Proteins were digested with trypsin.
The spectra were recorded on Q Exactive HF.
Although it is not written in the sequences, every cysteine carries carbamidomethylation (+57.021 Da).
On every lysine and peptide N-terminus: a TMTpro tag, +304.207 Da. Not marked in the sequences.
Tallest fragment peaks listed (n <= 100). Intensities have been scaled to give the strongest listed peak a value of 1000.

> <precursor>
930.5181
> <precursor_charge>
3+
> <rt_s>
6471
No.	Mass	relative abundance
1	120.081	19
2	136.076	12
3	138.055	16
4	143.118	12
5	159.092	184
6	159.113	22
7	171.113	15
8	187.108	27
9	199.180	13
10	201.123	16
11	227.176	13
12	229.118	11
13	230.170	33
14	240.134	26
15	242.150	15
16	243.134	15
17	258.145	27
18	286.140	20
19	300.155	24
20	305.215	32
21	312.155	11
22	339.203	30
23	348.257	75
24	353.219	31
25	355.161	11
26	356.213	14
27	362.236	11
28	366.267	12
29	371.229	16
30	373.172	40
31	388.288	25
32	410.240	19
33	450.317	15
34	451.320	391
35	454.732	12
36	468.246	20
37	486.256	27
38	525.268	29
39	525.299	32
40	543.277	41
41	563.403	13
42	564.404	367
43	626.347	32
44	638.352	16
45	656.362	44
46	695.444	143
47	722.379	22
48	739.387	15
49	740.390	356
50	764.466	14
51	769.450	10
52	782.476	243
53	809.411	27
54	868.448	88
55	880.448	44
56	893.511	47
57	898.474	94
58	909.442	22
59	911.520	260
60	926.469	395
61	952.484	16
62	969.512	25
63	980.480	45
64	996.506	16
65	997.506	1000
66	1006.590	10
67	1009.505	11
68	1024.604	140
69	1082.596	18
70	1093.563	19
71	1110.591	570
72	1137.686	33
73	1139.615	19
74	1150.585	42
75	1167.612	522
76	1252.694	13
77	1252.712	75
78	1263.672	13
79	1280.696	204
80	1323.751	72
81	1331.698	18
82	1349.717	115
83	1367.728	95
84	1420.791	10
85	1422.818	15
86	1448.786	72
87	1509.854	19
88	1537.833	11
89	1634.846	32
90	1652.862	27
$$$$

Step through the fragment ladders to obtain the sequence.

At charge 3+, a precursor m/z of 930.5181 gives a neutral mass of 2788.532 Da.

The y ladder begins at 19.018 (water plus a proton) and is read from the C-terminus:
y1 451.320: +432.302 = K(+304.21)
y2 564.404: +113.084 = L/I
y3 695.444: +131.040 = M
y4 782.476: +87.032 = S
y5 911.520: +129.044 = E
y6 1024.604: +113.084 = L/I
y7 1137.686: +113.082 = L/I
y8 1252.712: +115.026 = D
y9 1323.751: +71.039 = A
y10 1422.818: +99.067 = V
y11 1509.854: +87.036 = S
From the end of the y ladder to the whole peptide (MH+): 1279.69 = a gap (residues unknown)

Starting from a proton (1.007), the b series reads from the N-terminus:
b1 362.236: +361.229 = G with the terminal +304.21
b2 525.299: +163.063 = Y
b3 626.347: +101.048 = T
b4 740.390: +114.043 = N
b5 926.469: +186.079 = W
b6 997.506: +71.037 = A
b7 1110.591: +113.085 = L/I
b8 1167.612: +57.021 = G
b9 1280.696: +113.084 = L/I
b10 1367.728: +87.032 = S
b12 1537.833: +170.105 = perhaps A + V, or G + L/I (order unknown)
b13 1652.862: +115.029 = D

Record: peptide GYTNWAIGLSVADLIESMLK, matched; mass 2788.533 Da, calculated. Caveat: nothing in these steps tells L from I.

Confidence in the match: confident, 99%
Explained peaks: 997.506 = b6, 1110.591 = b7, 1167.612 = b8, 926.469 = b5, 451.320 = y1, 564.404 = y2, 740.390 = b4, 911.520 = y5, 782.476 = y4, 1280.696 = b9, 159.092 = W immonium, 695.444 = y3, 1024.604 = y6, 1349.717 = b10-18, 1367.728 = b10, 898.474 = a5, 1252.712 = y8, 1448.786 = b11-18, 1323.751 = y9, 893.511 = y5-18, 980.480 = b6-17, 1150.585 = b8-17, 373.172 = int(SVAD), 1137.686 = y7, 1634.846 = b13-18, 525.299 = b2, 305.215 = cleaved tag, 626.347 = b3, 1652.862 = b13, 258.145 = int(GLS), 187.108 = int(SV), 240.134 = int(GLS-18), 969.512 = a6, 300.155 = int(ADL), 909.442 = b5-17, 722.379 = b4-18, 159.113 = int(SV-28), 286.140 = int(VAD), 1093.563 = b7-17, 1509.854 = y11, 1139.615 = a8, 1082.596 = y17^2, 201.123 = int(LS), 371.229 = int(IGLS), 1422.818 = y10, 243.134 = int(IE), 171.113 = int(IG), 242.150 = int(AIG), 764.466 = y4-18, 1263.672 = b9-17, 1252.694 = a9, 199.180 = int(LI-28), 227.176 = int(LI), 143.118 = int(IG-28), 136.076 = Y immonium, 1537.833 = b12, 229.118 = int(DL), 362.236 = b1, 1006.590 = y6-18